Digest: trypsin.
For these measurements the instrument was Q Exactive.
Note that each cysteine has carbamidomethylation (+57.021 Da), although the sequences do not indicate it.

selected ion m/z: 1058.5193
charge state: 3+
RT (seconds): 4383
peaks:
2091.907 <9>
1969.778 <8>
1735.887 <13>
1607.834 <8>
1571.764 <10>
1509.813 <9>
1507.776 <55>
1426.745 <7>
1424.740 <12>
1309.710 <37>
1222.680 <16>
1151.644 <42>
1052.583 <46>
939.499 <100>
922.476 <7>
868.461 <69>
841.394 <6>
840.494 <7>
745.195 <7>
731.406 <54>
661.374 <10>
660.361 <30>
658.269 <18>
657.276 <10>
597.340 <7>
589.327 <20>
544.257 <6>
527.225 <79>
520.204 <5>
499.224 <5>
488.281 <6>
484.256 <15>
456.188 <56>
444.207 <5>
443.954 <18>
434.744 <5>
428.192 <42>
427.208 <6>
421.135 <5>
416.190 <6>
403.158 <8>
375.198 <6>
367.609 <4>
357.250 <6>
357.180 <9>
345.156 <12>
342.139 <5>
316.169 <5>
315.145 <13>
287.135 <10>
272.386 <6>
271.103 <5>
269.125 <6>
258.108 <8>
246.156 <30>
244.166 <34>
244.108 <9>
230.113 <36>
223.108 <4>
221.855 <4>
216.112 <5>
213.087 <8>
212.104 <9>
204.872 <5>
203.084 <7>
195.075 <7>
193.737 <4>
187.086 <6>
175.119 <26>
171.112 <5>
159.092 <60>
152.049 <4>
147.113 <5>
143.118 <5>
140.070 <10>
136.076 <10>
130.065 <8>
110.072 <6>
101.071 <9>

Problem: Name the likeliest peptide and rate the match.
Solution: QTGWAMLASNSVQEVM(ox)DSAVIAHAATLEAR
Estimated confidence: 0.99

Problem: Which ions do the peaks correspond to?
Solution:
939.499 y9
527.225 b5-NH3
868.461 y8
159.092 imm W
456.188 b4-NH3
1507.776 y15-CH4SO
731.406 y7
1052.583 y10
1151.644 y11
1309.710 y13
230.113 b2
660.361 y6
246.156 y2
175.119 y1
589.327 y5
658.269 b6-NH3
1222.680 y12
1735.887 y17-CH4SO
315.145 internal GWA
345.156 internal TGW
1424.740 y14
1571.764 y15
657.276 b6-H2O
287.135 b3
101.071 a1
244.108 internal GW
212.104 b2-H2O
258.108 internal QE
213.087 b2-NH3
203.084 internal AM
922.476 y9-NH3
841.394 b8-H2O
416.190 internal TGWA
269.125 b3-H2O
488.281 y4
544.257 b5
110.072 imm H
375.198 y3
316.169 internal AML
444.207 internal SVQE
143.118 internal AV-CO
171.112 internal AV
216.112 internal GW-CO
421.135 internal M(ox)DSA
434.744 y8(2+)

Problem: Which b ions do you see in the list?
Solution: b2, b3 and b5.